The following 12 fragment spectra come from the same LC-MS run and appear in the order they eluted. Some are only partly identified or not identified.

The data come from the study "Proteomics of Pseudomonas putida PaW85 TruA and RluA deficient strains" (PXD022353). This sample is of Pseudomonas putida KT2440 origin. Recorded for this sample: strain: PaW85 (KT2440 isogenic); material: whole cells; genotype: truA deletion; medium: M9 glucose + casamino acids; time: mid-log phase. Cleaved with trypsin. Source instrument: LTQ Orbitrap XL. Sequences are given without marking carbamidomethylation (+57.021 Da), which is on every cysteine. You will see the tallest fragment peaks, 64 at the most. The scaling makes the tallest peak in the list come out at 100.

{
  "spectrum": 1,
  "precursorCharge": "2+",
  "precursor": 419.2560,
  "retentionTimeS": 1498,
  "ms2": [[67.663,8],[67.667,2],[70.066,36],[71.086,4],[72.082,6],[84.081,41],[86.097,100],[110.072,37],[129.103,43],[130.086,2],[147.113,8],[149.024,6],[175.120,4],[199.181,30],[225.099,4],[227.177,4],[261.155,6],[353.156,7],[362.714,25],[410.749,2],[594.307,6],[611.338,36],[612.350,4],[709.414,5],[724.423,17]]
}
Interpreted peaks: 147.113 -> y1 +K, 261.155 -> y2 +N, 611.338 -> y5 +GRH, 724.423 -> y6 +L, 362.714 -> y6++, 227.177 -> b2 +IL, 129.103 -> y1-H2O, 130.086 -> y1-NH3, 594.307 -> y5-NH3, 199.181 -> a2, 410.749 -> prec-NH3++, 84.081 -> imm(K-NH3), 86.097 -> imm(L/I), 110.072 -> imm(H)
Rank 1: ILGRHNK
Posterior probability: 70%
Neutral mass: 836.497 Da

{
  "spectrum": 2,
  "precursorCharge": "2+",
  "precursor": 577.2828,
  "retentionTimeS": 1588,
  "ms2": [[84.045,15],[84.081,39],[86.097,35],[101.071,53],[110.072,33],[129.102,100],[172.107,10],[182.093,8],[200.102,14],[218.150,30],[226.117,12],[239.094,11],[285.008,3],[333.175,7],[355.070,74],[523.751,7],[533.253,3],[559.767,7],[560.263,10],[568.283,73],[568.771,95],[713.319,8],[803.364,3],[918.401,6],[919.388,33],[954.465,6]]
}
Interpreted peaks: 218.150 -> y2 +KA, 333.175 -> y3 +D, 713.319 -> y6 +HNE, 954.465 -> y8 +LQ, 200.102 -> b2 +QA, 182.093 -> b2-H2O, 918.401 -> b8-H2O, 919.388 -> b8-NH3, 523.751 -> b9-H2O++, 101.071 -> a1, 172.107 -> a2, 568.283 -> prec-H2O++, 568.771 -> prec-NH3++, 84.045 -> imm(E-H2O), 84.081 -> imm(K-NH3), 86.097 -> imm(L/I), 110.072 -> imm(H)
Rank 1: QALQHNEDKA
Posterior probability: 85%
Precursor mass error: -1.1 ppm; Explained intensity: 68%; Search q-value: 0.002; Protein: 1,6-anhydro-N-acetylmuramyl-L-alanine amidase AmpD (ampD, Q88PQ9); Neutral mass: 1152.551 Da

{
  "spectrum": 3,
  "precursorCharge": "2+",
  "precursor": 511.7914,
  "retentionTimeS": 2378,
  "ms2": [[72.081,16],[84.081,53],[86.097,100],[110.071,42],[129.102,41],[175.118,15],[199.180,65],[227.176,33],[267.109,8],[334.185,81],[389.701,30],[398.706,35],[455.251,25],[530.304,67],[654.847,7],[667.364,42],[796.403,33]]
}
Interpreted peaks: 175.118 -> y1 +R, 530.304 -> y5, 667.364 -> y6 +H, 334.185 -> y6++, 796.403 -> y7 +E, 398.706 -> y7++, 455.251 -> y8++ +L, 227.176 -> b2 +LL, 389.701 -> y7-H2O++, 199.180 -> a2, 267.109 -> internal EH, 72.081 -> imm(V), 86.097 -> imm(L/I), 110.071 -> imm(H)
Rank 1: LLEHGAQVR
Posterior probability: 90%
Precursor mass error: +1.3 ppm; Explained intensity: 86%; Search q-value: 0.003; Protein: Coenzyme A biosynthesis bifunctional protein CoaBC (dfp, Q88C96); Neutral mass: 1021.568 Da

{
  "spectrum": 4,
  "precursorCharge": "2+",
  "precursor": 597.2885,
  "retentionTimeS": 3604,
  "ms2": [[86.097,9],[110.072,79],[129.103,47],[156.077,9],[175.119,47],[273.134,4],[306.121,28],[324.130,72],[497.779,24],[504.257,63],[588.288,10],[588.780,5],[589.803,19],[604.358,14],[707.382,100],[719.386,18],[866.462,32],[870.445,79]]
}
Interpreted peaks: 175.119 -> y1 +R, 707.382 -> y6, 870.445 -> y7 +Y, 504.257 -> y8++ +H, 324.130 -> b3 +ADH, 306.121 -> b3-H2O, 588.288 -> prec-H2O++, 588.780 -> prec-NH3++, 110.072 -> imm(H)
Rank 1: ADHYGNVVYR
Posterior probability: 90%
Precursor mass error: -0.1 ppm; Explained intensity: 73%; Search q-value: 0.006; Protein: 3-oxoadipate CoA-transferase (atoA, Q88I79); Neutral mass: 1192.562 Da

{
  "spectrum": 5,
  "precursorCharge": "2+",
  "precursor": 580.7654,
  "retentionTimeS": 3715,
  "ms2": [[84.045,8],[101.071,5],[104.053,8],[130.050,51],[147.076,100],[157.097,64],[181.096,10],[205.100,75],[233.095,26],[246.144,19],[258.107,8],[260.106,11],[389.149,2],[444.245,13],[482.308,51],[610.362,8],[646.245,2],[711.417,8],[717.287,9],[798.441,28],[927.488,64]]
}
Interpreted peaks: 147.076 -> y1 +Q, 246.144 -> y2 +V, 444.245 -> y4 +PT, 260.106 -> b2 +MQ, 389.149 -> b3 +E, 646.245 -> b6 +AGE, 717.287 -> b7 +A, 130.050 -> y1-NH3, 258.107 -> internal EAG, 84.045 -> imm(E-H2O), 101.071 -> imm(Q), 104.053 -> imm(M)
Rank 1: MQEAGEAPTVQ
Posterior probability: 95%
Precursor mass error: -1.5 ppm; Explained intensity: 41%; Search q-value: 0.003; Protein: Protein-export protein SecB (secB, Q88CX7); Neutral mass: 1159.516 Da

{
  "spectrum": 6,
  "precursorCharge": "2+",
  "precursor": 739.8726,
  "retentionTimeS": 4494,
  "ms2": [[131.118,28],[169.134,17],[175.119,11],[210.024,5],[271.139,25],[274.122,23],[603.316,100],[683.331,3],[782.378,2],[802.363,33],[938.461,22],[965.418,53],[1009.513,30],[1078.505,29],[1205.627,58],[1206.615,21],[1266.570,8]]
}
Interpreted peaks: 175.119 -> y1 +R, 782.378 -> y7, 938.461 -> y9 +GV, 1009.513 -> y10 +A, 1205.627 -> y12 +PV, 603.316 -> y12++, 683.331 -> y13++ +C, 274.122 -> b2 +LC
Rank 1: LCPVAGVYDKGGSR
Posterior probability: 90%
Precursor mass error: -2.8 ppm; Explained intensity: 53%; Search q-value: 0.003; Protein: DNA helicase-related protein (PP_3691, Q88GN0); Neutral mass: 1477.731 Da

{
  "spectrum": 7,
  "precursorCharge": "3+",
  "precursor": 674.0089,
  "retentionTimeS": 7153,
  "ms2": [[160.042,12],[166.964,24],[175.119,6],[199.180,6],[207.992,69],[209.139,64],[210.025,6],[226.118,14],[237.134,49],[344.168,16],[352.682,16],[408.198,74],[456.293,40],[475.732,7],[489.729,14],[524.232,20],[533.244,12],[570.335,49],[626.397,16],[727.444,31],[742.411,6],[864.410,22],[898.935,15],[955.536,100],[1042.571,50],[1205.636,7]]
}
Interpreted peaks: 175.119 -> y1 +R, 456.293 -> y4 +PAL, 626.397 -> y6 +GL, 727.444 -> y7 +T, 955.536 -> y9 +PM, 1042.571 -> y10 +S, 1205.636 -> y11 +Y, 237.134 -> b2 +HV, 344.168 -> b7++, 408.198 -> b8++ +Q, 489.729 -> b9++ +Y, 533.244 -> b10++ +S, 209.139 -> a2
Rank 1: HVAAGHNQYSPMTGLPALR
Posterior probability: 98%
Precursor mass error: -3.0 ppm; Explained intensity: 64%; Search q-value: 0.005; Protein: Methionine/glutamine aminotransferase (PP_0858, Q88PJ2); Neutral mass: 2019.005 Da

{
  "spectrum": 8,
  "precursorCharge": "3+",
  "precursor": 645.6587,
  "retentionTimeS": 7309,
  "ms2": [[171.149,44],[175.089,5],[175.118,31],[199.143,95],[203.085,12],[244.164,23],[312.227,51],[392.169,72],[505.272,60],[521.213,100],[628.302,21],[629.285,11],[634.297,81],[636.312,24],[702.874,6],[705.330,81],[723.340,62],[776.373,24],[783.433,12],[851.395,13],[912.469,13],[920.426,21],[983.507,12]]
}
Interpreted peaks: 175.118 -> y1 +R, 505.272 -> y5, 636.312 -> y6 +M, 723.340 -> y7 +S, 851.395 -> y8 +Q, 783.433 -> b7, 912.469 -> b8 +E, 983.507 -> b9 +A, 705.330 -> y7-H2O
Rank 1: EVDRGIIEATQSMGATTR
Posterior probability: 90%
Precursor mass error: +0.8 ppm; Explained intensity: 35%; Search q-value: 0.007; Protein: Methionine ABC transporter, permease protein (metI, Q88RL6); Neutral mass: 1933.954 Da
Probable co-eluting peptide: VVIIGATSGDTGSAAIEGCR (3+, m/z 645.33): 199.143 -> b2, 312.227 -> b3, 392.169 -> y3, 521.213 -> y4, 634.297 -> y5, 776.373 -> y7, 920.426 -> y9

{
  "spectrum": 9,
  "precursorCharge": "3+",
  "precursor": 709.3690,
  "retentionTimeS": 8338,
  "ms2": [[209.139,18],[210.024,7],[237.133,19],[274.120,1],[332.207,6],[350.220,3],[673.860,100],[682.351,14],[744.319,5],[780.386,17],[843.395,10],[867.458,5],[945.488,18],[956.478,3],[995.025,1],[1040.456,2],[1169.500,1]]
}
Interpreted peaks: 673.860 -> y11++, 945.488 -> y16++, 995.025 -> y17++ +V, 237.133 -> b2 +HV, 350.220 -> b3 +L, 780.386 -> b7, 332.207 -> b3-H2O, 209.139 -> a2
Rank 1: HVLLSDDPRVDQALTQYR
Posterior probability: 60%
Neutral mass: 2125.085 Da

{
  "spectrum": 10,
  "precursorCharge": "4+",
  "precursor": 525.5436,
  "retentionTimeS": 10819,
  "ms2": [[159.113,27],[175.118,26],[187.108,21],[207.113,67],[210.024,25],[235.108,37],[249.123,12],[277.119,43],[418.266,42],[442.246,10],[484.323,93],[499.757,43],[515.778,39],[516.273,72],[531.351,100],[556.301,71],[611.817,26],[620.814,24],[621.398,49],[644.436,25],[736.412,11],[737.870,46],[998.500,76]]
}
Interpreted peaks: none
Rank 1: not identified
Neutral mass: 2098.145 Da

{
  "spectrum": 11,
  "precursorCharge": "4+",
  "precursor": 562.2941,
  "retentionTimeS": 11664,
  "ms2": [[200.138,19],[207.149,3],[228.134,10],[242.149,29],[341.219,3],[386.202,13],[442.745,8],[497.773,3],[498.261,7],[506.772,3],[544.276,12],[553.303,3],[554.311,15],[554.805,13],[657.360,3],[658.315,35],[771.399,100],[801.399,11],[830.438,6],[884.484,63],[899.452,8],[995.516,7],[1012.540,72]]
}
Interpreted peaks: none
Rank 1: not identified
Neutral mass: 2245.147 Da

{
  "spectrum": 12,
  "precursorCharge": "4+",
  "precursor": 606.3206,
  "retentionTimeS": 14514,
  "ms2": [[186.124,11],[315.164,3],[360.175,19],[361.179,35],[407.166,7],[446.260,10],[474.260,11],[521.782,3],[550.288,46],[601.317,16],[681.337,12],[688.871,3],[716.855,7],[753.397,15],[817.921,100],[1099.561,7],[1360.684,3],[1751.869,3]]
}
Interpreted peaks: none
Rank 1: none found
Neutral mass: 2421.253 Da